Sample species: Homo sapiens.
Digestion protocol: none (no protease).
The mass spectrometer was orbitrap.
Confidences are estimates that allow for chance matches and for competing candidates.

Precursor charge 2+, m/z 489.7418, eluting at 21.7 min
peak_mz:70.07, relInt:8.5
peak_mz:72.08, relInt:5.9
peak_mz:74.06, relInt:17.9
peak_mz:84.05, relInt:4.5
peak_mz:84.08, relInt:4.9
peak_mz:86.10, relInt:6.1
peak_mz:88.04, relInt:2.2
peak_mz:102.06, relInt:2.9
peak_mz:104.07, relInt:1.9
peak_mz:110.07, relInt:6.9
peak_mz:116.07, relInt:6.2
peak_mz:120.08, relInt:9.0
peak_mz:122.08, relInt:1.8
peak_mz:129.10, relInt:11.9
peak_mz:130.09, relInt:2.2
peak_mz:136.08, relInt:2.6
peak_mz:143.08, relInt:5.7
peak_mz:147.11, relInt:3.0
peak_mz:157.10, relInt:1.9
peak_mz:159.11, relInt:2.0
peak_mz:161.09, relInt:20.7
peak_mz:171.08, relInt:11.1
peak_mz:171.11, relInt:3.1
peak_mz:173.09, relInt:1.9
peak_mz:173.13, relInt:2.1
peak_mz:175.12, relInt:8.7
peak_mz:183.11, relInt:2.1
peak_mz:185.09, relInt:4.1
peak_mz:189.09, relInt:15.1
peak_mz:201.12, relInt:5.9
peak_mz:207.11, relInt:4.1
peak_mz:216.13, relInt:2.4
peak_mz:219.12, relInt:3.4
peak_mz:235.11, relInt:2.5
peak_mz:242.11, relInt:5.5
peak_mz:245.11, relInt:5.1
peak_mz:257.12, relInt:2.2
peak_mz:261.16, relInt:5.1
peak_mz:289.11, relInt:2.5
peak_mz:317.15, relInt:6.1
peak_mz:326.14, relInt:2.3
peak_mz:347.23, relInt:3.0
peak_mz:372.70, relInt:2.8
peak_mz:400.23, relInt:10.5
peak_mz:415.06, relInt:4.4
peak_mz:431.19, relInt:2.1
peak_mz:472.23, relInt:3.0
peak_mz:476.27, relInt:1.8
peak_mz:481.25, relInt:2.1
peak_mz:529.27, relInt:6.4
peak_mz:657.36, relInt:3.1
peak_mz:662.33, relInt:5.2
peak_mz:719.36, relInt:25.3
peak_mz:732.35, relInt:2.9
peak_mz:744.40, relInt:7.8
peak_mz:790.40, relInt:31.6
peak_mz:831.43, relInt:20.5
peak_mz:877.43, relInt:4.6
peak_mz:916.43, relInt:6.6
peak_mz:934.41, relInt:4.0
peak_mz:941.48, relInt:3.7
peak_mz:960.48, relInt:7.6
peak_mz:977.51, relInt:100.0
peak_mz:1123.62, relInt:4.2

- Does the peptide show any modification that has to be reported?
  None to report.

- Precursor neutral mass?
  That works out to 977.469 Da: (m/z − 1.00728) × 2.

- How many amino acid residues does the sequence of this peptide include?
  It contains 10 residues.

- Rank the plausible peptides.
  TSAGGEESLK - 0.99

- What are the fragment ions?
  147.11 -> y1; 347.23 -> y3; 476.27 -> y4; 662.33 -> y6; 719.36 -> y7; 790.40 -> y8; 877.43 -> y9; 189.09 -> b2; 317.15 -> b4; 129.10 -> y1-H2O; 130.09 -> y1-NH3; 171.08 -> b2-H2O; 242.11 -> b3-H2O; 74.06 -> a1; 161.09 -> a2; 84.05 -> imm E-H2O; 84.08 -> imm K-NH3; 86.10 -> imm L/I; 102.06 -> imm E

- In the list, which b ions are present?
  b2 and b4.